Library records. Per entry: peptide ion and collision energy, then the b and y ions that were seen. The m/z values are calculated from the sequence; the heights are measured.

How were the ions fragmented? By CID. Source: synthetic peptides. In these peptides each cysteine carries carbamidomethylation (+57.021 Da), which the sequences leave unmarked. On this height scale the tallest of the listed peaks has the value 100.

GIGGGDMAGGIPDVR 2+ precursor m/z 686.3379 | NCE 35
228.1343 1 b3
274.1874 27 y2
285.1557 1 b4
342.1772 1 b5
357.2007 1 y7^2+
389.2143 1 y3
457.2041 3 b6
458.2395 1 y9^2+
486.2671 100 y4
544.2637 1 y11^2+
572.7744 3 y12^2+
588.2446 8 b7
599.3511 6 y5
601.2852 17 y13^2+
656.3726 11 y6
659.2817 18 b8
713.3940 43 y7
716.3032 7 b9
773.3246 4 b10
784.4312 21 y8
886.4088 60 b11
915.4717 9 y9
983.4615 1 b12
1030.4987 3 y10
1087.5200 2 y11
1098.4884 20 b13
1144.5415 1 y12
1197.5569 4 b14
1201.5630 3 y13

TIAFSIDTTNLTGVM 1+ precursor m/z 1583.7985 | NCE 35
634.3229 1 y6
735.3705 1 y7
748.3876 2 b7
836.4182 1 y8
849.4352 2 b8
951.4452 5 y9
1064.5259 7 b10
1064.5293 7 y10
1151.5613 9 y11
1177.6100 34 b11
1278.6576 19 b12
1298.6296 6 y12
1335.6791 10 b13
1369.6667 4 y13
1434.7474 100 b14

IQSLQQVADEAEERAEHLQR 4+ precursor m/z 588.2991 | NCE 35
175.1190 1 y1
185.1117 1 y4^3+
228.1259 1 y5^3+
242.1499 19 b2
277.1639 1 y4^2+
303.1775 1 y2
303.8386 1 y7^3+
329.1819 5 b3
377.2037 1 y6^2+
416.2616 2 y3
442.2660 2 b4
455.2543 1 y7^2+
494.9026 8 y12^3+
518.5816 18 y13^3+
519.7756 9 y8^2+
553.3205 5 y4
570.3246 11 b5
584.2969 1 y9^2+
594.2906 1 y15^3+
619.8154 13 y10^2+
636.9768 25 y16^3+
645.6450 1 b17^3+
674.6715 1 y17^3+
682.3631 2 y5
683.3396 1 b18^3+
684.3367 13 y11^2+
698.3832 42 b6
726.0258 1 b19^3+
741.8502 55 y12^2+
746.3683 9 y19^3+
753.4002 1 y6
777.3688 100 y13^2+
797.4516 4 b7
799.3945 1 b14^2+
826.9030 27 y14^2+
868.4887 1 b8
899.4343 1 b16^2+
909.5013 1 y7
954.9615 11 y16^2+
967.9637 1 b17^2+
983.5156 1 b9
1011.5036 1 y17^2+
1024.5059 1 b18^2+
1112.5582 1 b10
1183.5953 1 b11
1367.6663 1 y11
1441.6805 1 b13

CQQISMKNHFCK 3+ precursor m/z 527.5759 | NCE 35
154.0754 1 y2^2+
289.0965 27 b2
296.1390 3 y4^2+
307.1435 8 y2
353.1605 12 y5^2+
417.1551 26 b3
417.2080 26 y6^2+
454.2119 20 y3
482.7282 12 y7^2+
495.7284 11 b8^2+
526.2442 2 y8^2+
530.2391 1 b4
564.2579 10 b9^2+
582.7863 57 y9^2+
591.2708 11 y4
617.2712 5 b5
637.7921 86 b10^2+
646.8156 100 y10^2+
705.3137 19 y5
710.8448 15 y11^2+
717.8074 14 b11^2+
748.3116 3 b6
833.4087 5 y6
876.4066 2 b7
964.4492 1 y7
990.4495 1 b8
1051.4812 3 y8
1127.5084 1 b9
1164.5652 1 y9

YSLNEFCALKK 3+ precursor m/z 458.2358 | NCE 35
138.1075 1 y2^2+
147.1128 2 y1
230.1681 1 y4^2+
251.1026 10 b2
275.2078 1 y2
310.1834 1 y5^2+
364.1867 1 b3
383.7177 11 y6^2+
388.2918 1 y3
459.3289 1 y4
478.2296 1 b4
505.2604 15 y8^2+
561.8024 62 y9^2+
605.3184 100 y10^2+
607.2722 3 b5
613.7974 4 b10^2+
619.3596 4 y5
766.4280 1 y6
895.4706 1 y7
1009.5135 1 y8
1098.4924 1 b9

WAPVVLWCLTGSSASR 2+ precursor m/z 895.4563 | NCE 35
258.1237 1 b2
262.1510 4 y2
333.1881 3 y3
355.1765 3 b3
420.2201 22 y4
454.2449 8 b4
507.2521 25 y5
553.3133 28 b5
564.2736 73 y6
619.3033 2 y11^2+
665.3213 52 y7
666.3973 65 b6
668.8375 1 y12^2+
718.3718 1 y13^2+
778.4053 46 y8
852.4767 34 b7
938.4360 62 y9
1012.5073 15 b8
1124.5153 76 y10
1125.5914 100 b9
1226.6390 17 b10
1237.5994 63 y11
1283.6605 12 b11
1336.6678 35 y12
1370.6925 12 b12
1435.7362 2 y13
1457.7246 11 b13
1528.7617 7 b14
1532.7889 15 y14
1603.8260 1 y15
1615.7937 4 b15

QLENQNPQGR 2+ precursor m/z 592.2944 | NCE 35
175.1190 1 y1
232.1404 13 y2
242.1499 4 b2
350.1803 1 y6^2+
360.1990 3 y3
371.1925 5 b3
407.2017 8 y7^2+
457.2518 100 y4
471.7230 4 y8^2+
485.2354 4 b4
528.2651 3 y9^2+
571.2947 42 y5
613.2940 4 b5
699.3533 10 y6
727.3369 9 b6
813.3962 14 y7
824.3897 1 b7
942.4388 17 y8
952.4483 3 b8
1009.4697 1 b9
1055.5228 1 y9

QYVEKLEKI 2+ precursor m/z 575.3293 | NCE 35
260.1969 29 y2
292.1292 10 b2
315.7129 2 y5^2+
380.2342 4 y6^2+
381.2133 7 b6^2+
389.2395 30 y3
391.1976 17 b3
429.7684 5 y7^2+
502.3235 26 y4
509.7820 100 b8^2+
511.3000 19 y8^2+
520.2402 8 b4
630.4185 11 y5
648.3351 14 b5
759.4611 13 y6
761.4192 8 b6
858.5295 15 y7
890.4618 18 b7
1018.5568 14 b8

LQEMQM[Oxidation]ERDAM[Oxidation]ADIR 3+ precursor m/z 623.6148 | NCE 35
175.1190 1 y1
202.1186 1 y3^2+
242.1499 8 b2
288.2030 18 y2
311.1549 1 y5^2+
346.6734 1 y6^2+
371.1925 3 b3
403.2299 1 y3
404.1869 1 y7^2+
474.2671 1 y4
482.2375 2 y8^2+
502.2330 4 b4
531.7390 2 b8^2+
546.7587 1 y9^2+
589.2524 4 b9^2+
630.2916 1 b5
684.3057 8 y11^2+
692.3396 2 y6
698.2887 2 b11^2+
733.8073 1 b12^2+
749.8260 19 y12^2+
777.3270 1 b6
791.3207 26 b13^2+
807.3665 1 y7
814.3473 100 y13^2+
847.8628 1 b14^2+
878.3766 4 y14^2+
906.3696 1 b7
963.4677 1 y8
1062.4707 1 b8
1092.5103 1 y9
1177.4977 1 b9
1248.5348 1 b10

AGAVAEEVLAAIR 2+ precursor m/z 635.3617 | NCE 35
200.1030 5 b3
288.2030 25 y2
299.1714 12 b4
359.2401 67 y3
370.2085 11 b5
430.2773 100 y4
486.2797 1 y9^2+
499.2511 13 b6
535.8138 7 y10^2+
543.3613 40 y5
571.3324 3 y11^2+
628.2937 6 b7
642.4297 22 y6
727.3621 29 b8
771.4723 30 y7
840.4462 72 b9
900.5149 43 y8
911.4833 56 b10
971.5520 60 y9
982.5204 35 b11
1070.6205 4 y10
1095.6045 35 b12
1141.6576 1 y11

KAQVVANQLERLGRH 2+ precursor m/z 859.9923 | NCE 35
312.1779 1 y2
328.1979 1 b3
356.2110 1 b7^2+
369.1993 2 y3
427.2664 2 b4
476.7823 1 b9^2+
482.2834 2 y4
526.3348 3 b5
541.3036 1 b10^2+
597.3286 3 y10^2+
597.3719 3 b6
619.3542 2 b11^2+
638.3845 7 y5
646.8627 1 y11^2+
696.3969 1 y12^2+
704.4070 3 b13^2+
711.4148 2 b7
760.4262 2 y13^2+
767.4271 1 y6
782.4575 100 b14^2+
795.9448 5 y14^2+
839.4734 3 b8
880.5112 1 y7
952.5574 1 b9
1008.5698 1 y8
1081.6000 11 b10
1122.6127 1 y9
1193.6498 1 y10
1237.7012 5 b11
1292.7181 1 y11
1350.7852 4 b12
1391.7866 1 y12
1407.8066 4 b13
1519.8452 1 y13
1563.9078 1 b14